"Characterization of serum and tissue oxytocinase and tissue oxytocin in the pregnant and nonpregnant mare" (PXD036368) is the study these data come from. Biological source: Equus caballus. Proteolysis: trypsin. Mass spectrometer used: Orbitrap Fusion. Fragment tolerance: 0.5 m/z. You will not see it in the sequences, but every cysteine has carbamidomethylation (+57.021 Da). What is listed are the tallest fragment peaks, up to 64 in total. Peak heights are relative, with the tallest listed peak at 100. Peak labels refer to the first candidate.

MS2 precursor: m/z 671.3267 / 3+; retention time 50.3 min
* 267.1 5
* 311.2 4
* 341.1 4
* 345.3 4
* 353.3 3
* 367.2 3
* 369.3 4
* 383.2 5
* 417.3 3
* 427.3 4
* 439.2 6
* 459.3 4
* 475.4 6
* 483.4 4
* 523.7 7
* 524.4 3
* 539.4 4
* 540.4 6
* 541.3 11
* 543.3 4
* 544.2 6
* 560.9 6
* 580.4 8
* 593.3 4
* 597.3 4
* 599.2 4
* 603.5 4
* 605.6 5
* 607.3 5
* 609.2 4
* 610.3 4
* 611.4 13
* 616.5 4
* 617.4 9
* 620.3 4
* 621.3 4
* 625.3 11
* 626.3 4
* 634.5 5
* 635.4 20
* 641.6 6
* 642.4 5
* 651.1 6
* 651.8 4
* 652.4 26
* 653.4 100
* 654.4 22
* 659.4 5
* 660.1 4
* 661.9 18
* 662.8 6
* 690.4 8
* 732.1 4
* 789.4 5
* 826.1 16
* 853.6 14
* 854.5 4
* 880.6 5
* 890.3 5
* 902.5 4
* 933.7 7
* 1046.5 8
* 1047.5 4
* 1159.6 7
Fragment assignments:
580.4 → b10++
661.9 → b11++
690.4 → y6
789.4 → b7
826.1 → b14++
853.6 → y7
854.5 → y7 iso1
1046.5 → b9
1047.5 → b9 iso1
1159.6 → b10
Likeliest peptide: NM[+15.9949]ADEVIQEIYSQIQSK 0.90
PTMs: oxidation on M2
Elemental formula: C85H138N22O32S
Precursor error: +0.7 ppm
Bonds covered: 5 of 16
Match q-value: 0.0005
Protein: Transketolase (TKT, A0A9L0SW60)
Order not fixed by the main ion series: N1-I7, Q8-E9, S12-I14, Q15-K17